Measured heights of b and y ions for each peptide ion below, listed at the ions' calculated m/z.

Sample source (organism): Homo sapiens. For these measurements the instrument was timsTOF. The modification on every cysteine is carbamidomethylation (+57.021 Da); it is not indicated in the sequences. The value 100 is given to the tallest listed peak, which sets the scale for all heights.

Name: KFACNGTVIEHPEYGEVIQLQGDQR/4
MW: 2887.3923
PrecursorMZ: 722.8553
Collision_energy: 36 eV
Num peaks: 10
303.178 40 y2
418.204 26 y3
475.226 41 y4
479.259 14 y8^2+
507.238 22 b4
603.284 100 y5
716.369 88 y6
844.427 12 y7
949.456 42 y16^2+
957.511 21 y8

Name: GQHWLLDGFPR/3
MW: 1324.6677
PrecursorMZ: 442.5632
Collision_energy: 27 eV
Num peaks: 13
272.172 6 y2
296.148 55 y5^2+
323.146 50 b3
409.232 28 y7^2+
419.240 27 y3
476.262 96 y4
509.226 46 b4
576.285 52 b10^2+
591.289 100 y5
622.310 45 b5
704.373 30 y6
735.394 12 b6
817.457 33 y7

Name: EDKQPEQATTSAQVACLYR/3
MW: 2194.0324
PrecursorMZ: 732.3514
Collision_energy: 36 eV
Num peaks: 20
338.182 43 y2
373.172 18 b3
428.196 26 b7^2+
463.714 66 b8^2+
501.230 99 b4
514.238 59 b9^2+
611.297 20 y4
643.797 69 b12^2+
682.334 100 y5
707.826 38 b13^2+
727.326 31 b6
781.403 33 y6
799.386 51 y14^2+
847.912 36 y15^2+
855.384 17 b7
909.461 77 y7
980.498 20 y8
1027.469 43 b9
1067.530 37 y9
1168.578 30 y10